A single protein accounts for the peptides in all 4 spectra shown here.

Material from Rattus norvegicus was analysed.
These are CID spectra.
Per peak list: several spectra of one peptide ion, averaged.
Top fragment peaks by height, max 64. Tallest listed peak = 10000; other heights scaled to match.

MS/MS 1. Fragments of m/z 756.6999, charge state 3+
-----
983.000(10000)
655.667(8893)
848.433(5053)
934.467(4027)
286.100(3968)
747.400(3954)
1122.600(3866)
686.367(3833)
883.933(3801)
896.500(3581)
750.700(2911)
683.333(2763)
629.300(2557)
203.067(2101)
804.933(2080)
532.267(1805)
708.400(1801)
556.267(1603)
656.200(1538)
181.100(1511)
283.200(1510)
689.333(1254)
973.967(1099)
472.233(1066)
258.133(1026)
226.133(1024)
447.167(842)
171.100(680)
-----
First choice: DSTPTASDSQRPEPLGPGGVSGR - near certain
Ions assigned: y8 (686.367) | y10 (896.500) | y12 (1122.600) | y15^2+ (747.400) | y17^2+ (848.433) | y18^2+ (883.933) | y19^2+ (934.467) | y20^2+ (983.000) | y20^3+ (655.667) | b2 (203.067) | y6-NH3^2+ (258.133) | b3-H2O (286.100) | p-H2O^3+ (750.700)

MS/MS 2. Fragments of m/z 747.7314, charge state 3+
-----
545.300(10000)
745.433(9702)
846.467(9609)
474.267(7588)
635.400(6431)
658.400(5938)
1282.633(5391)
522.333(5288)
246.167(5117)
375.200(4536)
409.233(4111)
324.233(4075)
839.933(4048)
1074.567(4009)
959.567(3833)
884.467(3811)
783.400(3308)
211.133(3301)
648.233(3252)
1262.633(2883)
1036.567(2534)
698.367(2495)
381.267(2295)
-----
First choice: PTPIILTDQGMDLTSLAVEAR - near certain
Ions assigned: y3 (375.200) | y4 (474.267) | y5 (545.300) | y6 (658.400) | y7 (745.433) | y8 (846.467) | y9 (959.567) | y10 (1074.567) | y12 (1262.633) | b4 (409.233) | b5 (522.333) | b6 (635.400) | b10 (1036.567) | b12 (1282.633) | internal PII (324.233)

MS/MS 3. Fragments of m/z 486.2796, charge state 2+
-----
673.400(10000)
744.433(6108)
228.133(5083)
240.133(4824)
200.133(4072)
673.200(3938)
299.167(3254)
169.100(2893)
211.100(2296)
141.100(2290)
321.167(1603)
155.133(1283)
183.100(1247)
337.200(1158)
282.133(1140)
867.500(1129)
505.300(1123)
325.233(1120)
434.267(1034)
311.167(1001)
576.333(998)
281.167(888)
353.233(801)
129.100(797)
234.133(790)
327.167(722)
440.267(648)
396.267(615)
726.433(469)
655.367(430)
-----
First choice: NLAPAAISSK - near certain
Ions assigned: y3 (321.167) | y4 (434.267) | y5 (505.300) | y6 (576.333) | y7 (673.400) | y7^2+ (337.200) | y8 (744.433) | b2 (228.133) | b3 (299.167) | y1-H2O (129.100) | y7-H2O (655.367) | y8-H2O (726.433) | b2-NH3 (211.100) | b3-H2O (281.167) | a2 (200.133) | internal AP-CO (141.100) | internal AP (169.100) | internal APA (240.133) | internal APAA (311.167)

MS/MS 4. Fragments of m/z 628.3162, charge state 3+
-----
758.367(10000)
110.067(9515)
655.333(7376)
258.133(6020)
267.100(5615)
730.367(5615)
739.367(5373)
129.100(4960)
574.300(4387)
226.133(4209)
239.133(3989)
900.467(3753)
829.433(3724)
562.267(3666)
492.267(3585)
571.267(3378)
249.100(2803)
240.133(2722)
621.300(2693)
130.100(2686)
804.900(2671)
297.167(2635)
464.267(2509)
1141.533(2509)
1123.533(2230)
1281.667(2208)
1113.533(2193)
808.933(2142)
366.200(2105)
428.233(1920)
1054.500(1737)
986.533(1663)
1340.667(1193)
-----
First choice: HETRPHPQASPAPAMQK - near certain
Ions assigned: y4^2+ (239.133) | y5 (574.300) | y8 (829.433) | y9 (900.467) | y15^2+ (808.933) | b2 (267.100) | b5 (621.300) | b6 (758.367) | b9 (1054.500) | b10 (1141.533) | b10^2+ (571.267) | b12^2+ (655.333) | b14^2+ (739.367) | b15^2+ (804.900) | y1-H2O (129.100) | b2-H2O (249.100) | b10-H2O (1123.533) | b10-H2O^2+ (562.267) | b14-H2O^2+ (730.367) | a1 (110.067) | internal APA (240.133) | internal TRPH (492.267)

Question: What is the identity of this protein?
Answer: Protein bassoon (Bsn, O88778).